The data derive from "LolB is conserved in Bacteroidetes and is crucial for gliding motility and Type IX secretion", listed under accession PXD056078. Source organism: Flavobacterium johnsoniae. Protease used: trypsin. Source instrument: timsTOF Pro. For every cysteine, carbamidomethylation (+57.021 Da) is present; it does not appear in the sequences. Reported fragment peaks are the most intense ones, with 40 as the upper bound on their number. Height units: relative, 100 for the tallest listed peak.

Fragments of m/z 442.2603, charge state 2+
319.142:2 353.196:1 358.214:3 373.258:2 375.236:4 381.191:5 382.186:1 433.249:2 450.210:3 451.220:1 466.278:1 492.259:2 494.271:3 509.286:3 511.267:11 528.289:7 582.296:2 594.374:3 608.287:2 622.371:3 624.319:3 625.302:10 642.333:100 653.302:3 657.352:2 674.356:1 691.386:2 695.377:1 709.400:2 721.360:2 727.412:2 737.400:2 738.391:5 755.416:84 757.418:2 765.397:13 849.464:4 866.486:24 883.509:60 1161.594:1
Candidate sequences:
  KINH[Oxidation]LSR (prob. 90%)
Modified residues: oxidation on H4; Cleavages seen: 6 of 6; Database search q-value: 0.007; Protein match: Large ribosomal subunit protein bL17 (rplQ, A5FN14); Species: Flavobacterium johnsoniae; Observed mass: 882.506 Da
Fragment annotation:
y3	375.236
y4	528.289
y5	642.333
y6	755.416
b4	509.286
b5	622.371
b6	709.400
y3-NH3	358.214
y4-NH3	511.267
y5-H2O	624.319
y5-NH3	625.302
y6-H2O	737.400
y6-NH3	738.391
b4-NH3	492.259
b6-H2O	691.386
a5	594.374
parent-H2O++	433.249
parent	883.509
int(INH[Oxidation])	381.191
int(INH[Oxidation]L)	494.271